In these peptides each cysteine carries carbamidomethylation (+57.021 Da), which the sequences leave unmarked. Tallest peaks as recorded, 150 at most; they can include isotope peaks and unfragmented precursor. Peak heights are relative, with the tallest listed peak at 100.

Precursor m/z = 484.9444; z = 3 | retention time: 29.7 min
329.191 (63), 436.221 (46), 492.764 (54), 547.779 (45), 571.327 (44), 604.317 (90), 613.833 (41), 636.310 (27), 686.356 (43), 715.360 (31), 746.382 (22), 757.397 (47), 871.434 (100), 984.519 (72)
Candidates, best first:
- LIEILNADNKPGR [99%]
Mods: none
Chemical formula: C63H109N19O20
Calculated mass: 1451.8096 Da
Ions assigned: [(871.434, "y8+"), (984.519, "y9+"), (329.191, "y3+"), (492.764, "y9++"), (757.397, "y7+"), (436.221, "y8++"), (571.327, "y5+"), (686.356, "y6+"), (613.833, "y11++")]

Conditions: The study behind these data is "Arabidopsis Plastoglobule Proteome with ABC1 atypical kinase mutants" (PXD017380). The sample analysed here came from Arabidopsis thaliana. Sample conditions: strain: Col-0; time: 2.5 weeks growth; medium: soil, 16 hour photoperiod. Proteolysis: trypsin. Spectra from Q Exactive.